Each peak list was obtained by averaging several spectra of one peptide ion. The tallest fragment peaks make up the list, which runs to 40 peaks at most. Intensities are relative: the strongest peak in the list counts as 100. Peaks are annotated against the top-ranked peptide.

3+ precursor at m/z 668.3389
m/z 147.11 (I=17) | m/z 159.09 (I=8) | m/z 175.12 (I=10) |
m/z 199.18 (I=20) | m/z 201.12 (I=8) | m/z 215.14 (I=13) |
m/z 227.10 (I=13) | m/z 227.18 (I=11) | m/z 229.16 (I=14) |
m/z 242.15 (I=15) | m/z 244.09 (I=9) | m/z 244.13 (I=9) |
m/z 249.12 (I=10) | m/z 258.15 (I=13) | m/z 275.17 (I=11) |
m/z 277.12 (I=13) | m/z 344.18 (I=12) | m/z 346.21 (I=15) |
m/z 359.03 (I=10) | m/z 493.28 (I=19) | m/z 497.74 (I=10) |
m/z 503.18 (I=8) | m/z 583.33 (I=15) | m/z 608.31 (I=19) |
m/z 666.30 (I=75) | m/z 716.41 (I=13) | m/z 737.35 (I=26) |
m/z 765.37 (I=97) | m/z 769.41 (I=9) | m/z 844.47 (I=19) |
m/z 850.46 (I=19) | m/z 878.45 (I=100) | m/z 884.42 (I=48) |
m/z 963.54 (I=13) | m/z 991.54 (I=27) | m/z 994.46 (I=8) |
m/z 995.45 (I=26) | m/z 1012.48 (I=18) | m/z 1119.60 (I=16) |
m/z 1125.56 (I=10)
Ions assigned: 147.11 = y1 +K, 275.17 = y2 +Q, 346.21 = y3 +A, 493.28 = y4 +F, 608.31 = y5 +D, 737.35 = y6 +E, 884.42 = y7 +F, 1012.48 = y8 +Q, 1125.56 = y9 +L, 666.30 = b5, 765.37 = b6 +V, 878.45 = b7 +L, 991.54 = b8 +L, 1119.60 = b9 +Q, 258.15 = y2-NH3, 994.46 = y8-H2O, 995.45 = y8-NH3, 497.74 = y8-H2O^2, 850.46 = a7, 963.54 = a8, 199.18 = internal LL-CO, 227.18 = internal LL, 242.15 = internal LQ, 249.12 = internal FE-CO, 277.12 = internal FE, 159.09 = immonium W
Assignment: Q[Gln->pyro-Glu]RWPDVLLQFEDFAQK - near certain
Mods: cyclisation to pyroglutamate on Q1 | Molecular formula: C94H135N23O26 | Calculated mass: 2001.9949 Da | Species: Escherichia coli

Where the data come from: Sample origin: Escherichia coli. These are HCD spectra.